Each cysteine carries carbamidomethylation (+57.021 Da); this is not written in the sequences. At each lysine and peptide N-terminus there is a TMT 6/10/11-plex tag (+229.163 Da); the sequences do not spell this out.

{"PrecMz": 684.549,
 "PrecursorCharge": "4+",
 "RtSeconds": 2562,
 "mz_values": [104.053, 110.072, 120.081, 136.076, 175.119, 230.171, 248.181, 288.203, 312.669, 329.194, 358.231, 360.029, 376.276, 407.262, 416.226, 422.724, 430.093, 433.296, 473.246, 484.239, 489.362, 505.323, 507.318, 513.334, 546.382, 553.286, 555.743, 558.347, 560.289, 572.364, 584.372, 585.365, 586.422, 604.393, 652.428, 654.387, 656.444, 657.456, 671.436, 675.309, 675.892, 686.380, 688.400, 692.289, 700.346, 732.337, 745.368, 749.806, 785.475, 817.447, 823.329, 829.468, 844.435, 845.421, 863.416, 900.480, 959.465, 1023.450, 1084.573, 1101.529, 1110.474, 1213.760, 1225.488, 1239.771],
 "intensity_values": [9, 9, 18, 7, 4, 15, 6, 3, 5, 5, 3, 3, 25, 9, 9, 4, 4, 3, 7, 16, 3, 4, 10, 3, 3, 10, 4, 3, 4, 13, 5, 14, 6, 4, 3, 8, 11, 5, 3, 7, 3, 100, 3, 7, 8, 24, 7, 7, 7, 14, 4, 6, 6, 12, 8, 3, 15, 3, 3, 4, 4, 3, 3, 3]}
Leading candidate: NSEDGLNMFDGTDSCYFHSGPR 99%
Elemental formula: C112[13C]4H168N31[15N]O41S2 | Theoretical neutral mass: 2734.1591 Da | Share of listed intensity explained: 36% | Bond coverage: 16 of 21 | Neutral mass: 2734.167 Da
Fragment annotation: y1 +R 175.119; y3 +GP 329.194; y4 +S 416.226; y5 +H 553.286; y6 +F 700.346; y7 +Y 863.416; y8 +C 1023.450; y9 +S 1110.474; y9++ 555.743; y12++ +GTD 692.289; y13++ +D 749.806; y14++ +F 823.329; b3 +NSE 560.289; b4 +D 675.309; b5 +G 732.337; b6 +L 845.421; b7 +N 959.465; imm M 104.053; imm H 110.072; imm F 120.081; imm Y 136.076; whole tag 230.171

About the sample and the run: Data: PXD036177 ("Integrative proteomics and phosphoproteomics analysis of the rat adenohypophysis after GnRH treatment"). The sample is from Rattus norvegicus. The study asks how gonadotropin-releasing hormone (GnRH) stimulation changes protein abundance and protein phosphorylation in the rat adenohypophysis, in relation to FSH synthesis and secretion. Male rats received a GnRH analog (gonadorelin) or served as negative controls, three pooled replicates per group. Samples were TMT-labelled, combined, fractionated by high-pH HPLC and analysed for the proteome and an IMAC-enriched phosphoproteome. Conditions of this sample: material: adenohypophysis; multiplexed conditions: negative control and GnRH (gonadorelin) treated. Digestion protease: trypsin. The instrument in this experiment was Q Exactive HF; ions were fragmented by HCD.